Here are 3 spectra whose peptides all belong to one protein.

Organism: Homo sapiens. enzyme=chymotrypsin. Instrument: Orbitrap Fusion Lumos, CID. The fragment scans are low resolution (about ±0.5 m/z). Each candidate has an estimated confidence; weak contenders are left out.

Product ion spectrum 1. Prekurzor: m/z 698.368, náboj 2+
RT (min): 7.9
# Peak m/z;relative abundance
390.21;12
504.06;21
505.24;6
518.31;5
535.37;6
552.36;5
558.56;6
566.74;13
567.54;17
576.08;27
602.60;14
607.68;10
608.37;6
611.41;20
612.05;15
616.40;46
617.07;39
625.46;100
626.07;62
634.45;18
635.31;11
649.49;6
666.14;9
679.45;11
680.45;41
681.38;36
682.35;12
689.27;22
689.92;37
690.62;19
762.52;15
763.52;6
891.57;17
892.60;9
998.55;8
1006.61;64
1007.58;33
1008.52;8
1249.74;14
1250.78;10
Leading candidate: KIRHNIEDGSVQ 0.99
Assignments:
mz,ion
390.21,y_4
504.06,b_8++
505.24,y_5
518.31,b_4-NH3
535.37,b_4
576.08,b_10++
625.46,b_11++ or y_11-H2O++
634.45,y_6 or y_11++
649.49,b_5
689.27,precursor-H2O++
762.52,b_6
763.52,b_6 M+1
891.57,b_7
892.60,b_7 M+1
998.55,y_9
1006.61,b_8
1007.58,b_8 M+1
1249.74,b_11
1250.78,b_11 M+1

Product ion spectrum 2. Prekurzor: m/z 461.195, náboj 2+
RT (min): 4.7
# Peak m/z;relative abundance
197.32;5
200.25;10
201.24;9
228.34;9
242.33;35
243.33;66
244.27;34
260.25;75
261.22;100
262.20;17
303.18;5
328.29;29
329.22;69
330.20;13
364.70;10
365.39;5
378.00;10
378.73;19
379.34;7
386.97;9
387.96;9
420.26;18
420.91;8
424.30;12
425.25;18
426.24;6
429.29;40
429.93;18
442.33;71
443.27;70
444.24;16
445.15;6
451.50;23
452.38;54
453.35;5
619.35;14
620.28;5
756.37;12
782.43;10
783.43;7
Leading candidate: SRYPDHM[+15.9949] 0.90
Assignments:
mz,ion
303.18,y_2
378.73,b_6++
379.34,a_3
452.38,precursor-H2O++
619.35,b_5
620.28,b_5 M+1
756.37,b_6

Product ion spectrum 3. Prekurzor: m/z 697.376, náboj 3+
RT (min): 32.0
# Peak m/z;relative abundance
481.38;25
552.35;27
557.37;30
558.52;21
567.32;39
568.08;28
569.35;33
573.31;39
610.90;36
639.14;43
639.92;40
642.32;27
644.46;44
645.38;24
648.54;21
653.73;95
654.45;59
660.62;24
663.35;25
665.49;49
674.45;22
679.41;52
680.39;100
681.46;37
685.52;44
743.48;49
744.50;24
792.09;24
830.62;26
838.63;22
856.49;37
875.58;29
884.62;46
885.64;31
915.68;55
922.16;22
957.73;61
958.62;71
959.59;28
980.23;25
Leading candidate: TRAEVKFEGDTLVNRIEL 0.99
Assignments:
mz,ion
481.38,b_8++
557.37,b_5
567.32,b_10++
573.31,b_15+++
644.46,y_5
645.38,y_5 M+1
674.45,b_12++
685.52,b_6
743.48,y_6
744.50,y_6 M+1
838.63,y_7-H2O
856.49,y_7
915.68,b_16++
957.73,y_8
980.23,b_17++

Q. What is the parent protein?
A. Green fluorescent protein (GFP, P42212, Aequorea victoria).

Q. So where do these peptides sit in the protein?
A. SRYPDHM (72-78), TRAEVKFEGDTLVNRIEL (108-125), KIRHNIEDGSVQ (166-177).

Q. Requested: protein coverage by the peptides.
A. The sequence coverage is 37 of 238 residues, equal to 16%.